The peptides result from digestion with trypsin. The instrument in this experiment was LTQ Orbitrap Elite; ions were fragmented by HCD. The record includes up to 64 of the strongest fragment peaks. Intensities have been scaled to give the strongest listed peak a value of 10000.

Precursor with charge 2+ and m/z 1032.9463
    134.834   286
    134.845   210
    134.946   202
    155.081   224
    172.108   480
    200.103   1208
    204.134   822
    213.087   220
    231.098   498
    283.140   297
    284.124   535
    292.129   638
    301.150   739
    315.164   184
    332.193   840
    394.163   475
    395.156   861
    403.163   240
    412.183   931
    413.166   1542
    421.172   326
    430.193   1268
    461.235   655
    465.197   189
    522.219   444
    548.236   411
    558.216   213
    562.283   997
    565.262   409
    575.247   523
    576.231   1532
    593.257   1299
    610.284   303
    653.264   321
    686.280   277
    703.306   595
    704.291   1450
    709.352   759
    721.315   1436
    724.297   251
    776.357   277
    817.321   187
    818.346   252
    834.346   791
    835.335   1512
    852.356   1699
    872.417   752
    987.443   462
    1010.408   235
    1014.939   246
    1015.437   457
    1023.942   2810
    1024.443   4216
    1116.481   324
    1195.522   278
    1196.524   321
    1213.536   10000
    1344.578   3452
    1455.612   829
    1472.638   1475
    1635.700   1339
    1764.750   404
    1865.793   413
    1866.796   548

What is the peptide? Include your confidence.
QATEYQMPEDYFTEQGK
Certainty: 0.99

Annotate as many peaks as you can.
172.108 → a2
200.103 → b2
204.134 → y2
213.087 → int. TE-H2O
231.098 → int. TE
283.140 → b3-H2O
284.124 → b3-NH3
292.129 → int. YQ
301.150 → b3
315.164 → y3-NH3
332.193 → y3
394.163 → int. TEY
403.163 → int. EYQ-H2O
412.183 → b4-H2O
413.166 → b4-NH3
421.172 → int. EYQ
430.193 → b4
461.235 → y4
465.197 → int. ATEY
522.219 → int. TEYQ
562.283 → y5
565.262 → a5
575.247 → b5-H2O
576.231 → b5-NH3
593.257 → b5
703.306 → b6-H2O
704.291 → b6-NH3
709.352 → y6
721.315 → b6
818.346 → y13^2
834.346 → b7-H2O
835.335 → b7-NH3
852.356 → b7
872.417 → y7
987.443 → y8
1023.942 → prec-H2O^2
1024.443 → prec-NH3^2
1116.481 → y9
1195.522 → y10-H2O
1196.524 → y10-H2O+i
1213.536 → y10
1344.578 → y11
1455.612 → y12-NH3
1472.638 → y12
1635.700 → y13
1764.750 → y14
1865.793 → y15
1866.796 → y15+i

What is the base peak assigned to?
Ion y10 is the peak at m/z 1213.536: the last 10 residues (PEDYFTEQGK), charge 1+.

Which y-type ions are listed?
y2, y3, y4, y5, y6, y7, y8, y9, y10, y11, y12, y13, y14 and y15.

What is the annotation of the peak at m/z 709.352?
m/z 709.352: y6, the last 6 residues (FTEQGK), charge 1+.